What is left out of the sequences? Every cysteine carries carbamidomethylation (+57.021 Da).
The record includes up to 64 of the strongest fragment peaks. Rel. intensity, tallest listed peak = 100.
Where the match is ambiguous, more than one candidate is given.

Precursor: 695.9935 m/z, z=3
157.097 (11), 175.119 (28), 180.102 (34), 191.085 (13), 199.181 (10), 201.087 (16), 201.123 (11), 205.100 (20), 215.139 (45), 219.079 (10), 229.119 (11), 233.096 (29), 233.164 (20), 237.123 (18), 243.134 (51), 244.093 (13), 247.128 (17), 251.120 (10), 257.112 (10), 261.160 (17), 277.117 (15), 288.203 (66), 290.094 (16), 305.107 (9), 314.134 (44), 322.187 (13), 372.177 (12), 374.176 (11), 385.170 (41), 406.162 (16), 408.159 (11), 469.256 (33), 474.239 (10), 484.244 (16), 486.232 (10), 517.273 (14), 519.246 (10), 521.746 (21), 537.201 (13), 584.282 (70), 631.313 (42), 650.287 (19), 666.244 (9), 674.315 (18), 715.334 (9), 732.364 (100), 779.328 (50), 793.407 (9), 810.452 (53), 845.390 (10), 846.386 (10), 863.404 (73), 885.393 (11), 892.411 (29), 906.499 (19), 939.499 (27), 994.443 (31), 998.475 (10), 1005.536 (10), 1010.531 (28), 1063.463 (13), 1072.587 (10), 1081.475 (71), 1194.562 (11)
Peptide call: IEMFEELISMMTNNDLR
Estimated probability: 0.99
PTMs: none
Formula: C88H144N22O30S3
Matched intensity: 56%
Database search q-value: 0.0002
Neutral mass: 2084.959 Da
Fragment annotation:
y6 732.364
y7 863.404
y9 1081.475
y2 288.203
b2 243.134
b6 779.328
a2 215.139
y5 631.313
y8 994.443
b7 892.411
MT internal 233.096
y1 175.119
MT-28 internal 205.100
b5 650.287
FEE internal 406.162
FE internal 277.117
y4 517.273
SM-28 internal 191.085
y9-18 1063.463
EMFE internal 537.201
EEL internal 372.177
y10 1194.562
DL internal 229.119
EMF internal 408.159
b3 374.176
IS internal 201.123
SM internal 219.079
y7-18 845.390
FEEL internal 519.246
y6-17 715.334

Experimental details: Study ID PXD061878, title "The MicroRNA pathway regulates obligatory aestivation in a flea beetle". Species of origin: Psylliodes chrysocephalus. The sample: material: whole body, adult females (pool of 4). The peptides result from digestion with trypsin. Instrument used: Q Exactive. Fragmentation used: HCD.